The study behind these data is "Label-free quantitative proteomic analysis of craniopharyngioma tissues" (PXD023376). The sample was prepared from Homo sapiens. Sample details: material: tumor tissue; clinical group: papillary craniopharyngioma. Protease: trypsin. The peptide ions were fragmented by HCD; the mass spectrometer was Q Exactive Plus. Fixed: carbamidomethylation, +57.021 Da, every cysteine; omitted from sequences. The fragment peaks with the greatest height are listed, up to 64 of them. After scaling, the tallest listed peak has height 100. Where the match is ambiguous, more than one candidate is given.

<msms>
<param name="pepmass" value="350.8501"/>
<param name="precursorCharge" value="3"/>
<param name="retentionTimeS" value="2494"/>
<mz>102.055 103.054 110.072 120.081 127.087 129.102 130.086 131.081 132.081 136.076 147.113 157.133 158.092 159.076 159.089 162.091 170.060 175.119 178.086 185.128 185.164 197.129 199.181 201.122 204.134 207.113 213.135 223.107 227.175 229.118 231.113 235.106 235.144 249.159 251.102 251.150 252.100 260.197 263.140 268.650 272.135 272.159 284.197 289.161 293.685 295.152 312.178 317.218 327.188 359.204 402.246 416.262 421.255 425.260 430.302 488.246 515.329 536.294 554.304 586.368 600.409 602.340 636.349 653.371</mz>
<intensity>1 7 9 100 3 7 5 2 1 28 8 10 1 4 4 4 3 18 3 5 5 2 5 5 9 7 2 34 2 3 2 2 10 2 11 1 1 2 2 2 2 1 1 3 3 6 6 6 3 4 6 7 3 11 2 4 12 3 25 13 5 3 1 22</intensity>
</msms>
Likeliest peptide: FSYVELHR
P(correct): 99%
Mods: none
Molecular formula: C49H71N13O13
Error: -0.9 ppm
Share of listed intensity explained: 65%
Backbone bonds with an ion: 6 of 7
From protein: Mitochondrial glutathione transporter SLC25A40 (SLC25A40, Q8TBP6)
Protein's organism: Homo sapiens
Observed mass: 1049.528 Da
Peak annotations: 102.055 is E immonium, 110.072 is H immonium, 120.081 is F immonium, 136.076 is Y immonium, 158.092 is y1-NH3, 175.119 is y1, 201.122 is VE-CO internal, 207.113 is a2, 213.135 is y3(2+), 223.107 is SY-CO internal, 229.118 is VE internal, 235.106 is b2, 235.144 is YV-CO internal, 251.102 is SY internal, 251.150 is LH internal, 263.140 is YV internal, 268.650 is y4-H2O(2+), 295.152 is y2-NH3, 312.178 is y2, 327.188 is y5(2+), 425.260 is y3, 536.294 is y4-H2O, 554.304 is y4, 636.349 is y5-NH3, 653.371 is y5